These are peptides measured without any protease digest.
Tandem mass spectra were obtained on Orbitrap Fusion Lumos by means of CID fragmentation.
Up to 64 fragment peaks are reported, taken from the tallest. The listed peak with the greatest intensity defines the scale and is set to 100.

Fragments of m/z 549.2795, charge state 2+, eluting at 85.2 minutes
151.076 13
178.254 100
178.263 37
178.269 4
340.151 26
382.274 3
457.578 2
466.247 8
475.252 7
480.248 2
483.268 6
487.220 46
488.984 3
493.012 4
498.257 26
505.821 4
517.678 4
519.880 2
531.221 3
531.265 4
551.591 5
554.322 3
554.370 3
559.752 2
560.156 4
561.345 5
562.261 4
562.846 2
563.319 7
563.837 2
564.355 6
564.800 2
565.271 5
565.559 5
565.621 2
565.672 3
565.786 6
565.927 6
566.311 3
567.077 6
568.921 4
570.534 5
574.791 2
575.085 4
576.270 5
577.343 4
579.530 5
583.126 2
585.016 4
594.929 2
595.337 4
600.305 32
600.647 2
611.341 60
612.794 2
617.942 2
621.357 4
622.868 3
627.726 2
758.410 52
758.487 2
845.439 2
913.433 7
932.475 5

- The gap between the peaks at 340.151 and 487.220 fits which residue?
  The difference is 147.069, which corresponds to phenylalanine (F), residue mass 147.068.

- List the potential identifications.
  AIPSELFSSF
Posterior probability: 99%

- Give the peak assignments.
  340.151 y3 +SSF, 487.220 y4 +F, 600.305 y5 +L, 913.433 y8 +PSE, 498.257 b5, 611.341 b6 +L, 758.410 b7 +F, 845.439 b8 +S, 932.475 b9 +S, 480.248 b5-H2O

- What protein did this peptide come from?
  Exportin-4 (XPO4, Q9C0E2), residues 362 to 371.

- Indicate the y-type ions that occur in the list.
  y3, y4, y5 and y8.